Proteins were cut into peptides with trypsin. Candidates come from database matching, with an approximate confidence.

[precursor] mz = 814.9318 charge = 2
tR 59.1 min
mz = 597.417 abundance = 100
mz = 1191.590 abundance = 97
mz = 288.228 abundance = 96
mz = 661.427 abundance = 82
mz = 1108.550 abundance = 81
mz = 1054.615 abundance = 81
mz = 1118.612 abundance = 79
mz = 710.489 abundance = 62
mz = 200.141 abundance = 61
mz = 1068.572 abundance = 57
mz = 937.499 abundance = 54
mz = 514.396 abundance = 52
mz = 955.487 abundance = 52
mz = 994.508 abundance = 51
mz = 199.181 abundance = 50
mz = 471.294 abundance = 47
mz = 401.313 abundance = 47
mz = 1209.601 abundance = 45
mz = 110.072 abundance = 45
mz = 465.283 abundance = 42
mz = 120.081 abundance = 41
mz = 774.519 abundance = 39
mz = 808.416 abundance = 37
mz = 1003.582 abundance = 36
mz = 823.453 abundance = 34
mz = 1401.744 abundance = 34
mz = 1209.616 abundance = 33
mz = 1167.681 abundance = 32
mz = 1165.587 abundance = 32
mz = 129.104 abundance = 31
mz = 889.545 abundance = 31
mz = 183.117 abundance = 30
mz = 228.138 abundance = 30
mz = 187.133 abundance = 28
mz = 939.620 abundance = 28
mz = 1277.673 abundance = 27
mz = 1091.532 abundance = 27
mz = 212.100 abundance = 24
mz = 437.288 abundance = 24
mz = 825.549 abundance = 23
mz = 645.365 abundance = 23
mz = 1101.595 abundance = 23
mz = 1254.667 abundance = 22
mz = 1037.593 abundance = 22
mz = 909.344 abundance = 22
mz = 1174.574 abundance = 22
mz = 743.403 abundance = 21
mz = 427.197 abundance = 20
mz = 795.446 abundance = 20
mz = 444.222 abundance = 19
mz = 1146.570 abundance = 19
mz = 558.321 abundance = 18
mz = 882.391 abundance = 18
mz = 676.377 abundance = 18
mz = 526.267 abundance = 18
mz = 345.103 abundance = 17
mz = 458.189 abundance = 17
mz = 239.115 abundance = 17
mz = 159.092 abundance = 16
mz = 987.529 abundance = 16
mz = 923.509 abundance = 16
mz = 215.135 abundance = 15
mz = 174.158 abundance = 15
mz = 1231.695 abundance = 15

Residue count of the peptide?
Length: 14 residues.

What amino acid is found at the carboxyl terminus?
That is lysine (K).

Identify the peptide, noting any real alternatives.
QVFSVLFYSSPNLK (highly likely)

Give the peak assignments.
120.081 [F immonium]; 200.141 [a2]; 228.138 [b2]; 444.222 [b4-H2O]; 471.294 [y4]; 526.267 [y9-NH3^2]; 558.321 [y5]; 645.365 [y6]; 808.416 [y7]; 955.487 [y8]; 1068.572 [y9]; 1254.667 [y11]; 1401.744 [y12]

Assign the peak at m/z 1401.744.
That's y12 at m/z 1401.744, in other words the last 12 residues (FSVLFYSSPNLK), charge 1+.